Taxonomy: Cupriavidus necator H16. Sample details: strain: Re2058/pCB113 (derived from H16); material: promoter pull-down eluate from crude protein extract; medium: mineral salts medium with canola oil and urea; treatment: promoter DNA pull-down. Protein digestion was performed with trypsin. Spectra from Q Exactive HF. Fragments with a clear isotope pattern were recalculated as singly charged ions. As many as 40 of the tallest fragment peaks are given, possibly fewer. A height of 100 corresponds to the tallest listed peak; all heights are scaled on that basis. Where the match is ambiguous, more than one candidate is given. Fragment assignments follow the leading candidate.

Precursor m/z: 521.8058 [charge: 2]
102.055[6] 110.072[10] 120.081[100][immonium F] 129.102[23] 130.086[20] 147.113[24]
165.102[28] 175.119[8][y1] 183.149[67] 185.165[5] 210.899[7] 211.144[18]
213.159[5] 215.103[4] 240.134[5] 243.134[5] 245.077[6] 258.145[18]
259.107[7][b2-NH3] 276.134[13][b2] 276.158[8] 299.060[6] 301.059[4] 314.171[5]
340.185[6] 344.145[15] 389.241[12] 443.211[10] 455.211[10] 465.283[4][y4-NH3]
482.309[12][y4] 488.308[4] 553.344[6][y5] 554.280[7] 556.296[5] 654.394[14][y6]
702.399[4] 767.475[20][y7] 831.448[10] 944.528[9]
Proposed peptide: FQLTAPPLR
Estimated confidence: firm
Modifications: none; Calculated mass: 1041.5971 Da; Intensity explained: 33%; Bond coverage: 5 of 8; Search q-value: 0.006; Protein match: Cyclase family protein (H16_B0964, Q0K2L9); Taxon: Cupriavidus necator; Measured neutral mass: 1041.597 Da; Order not shown by the fragments: F1-Q2, P6-L8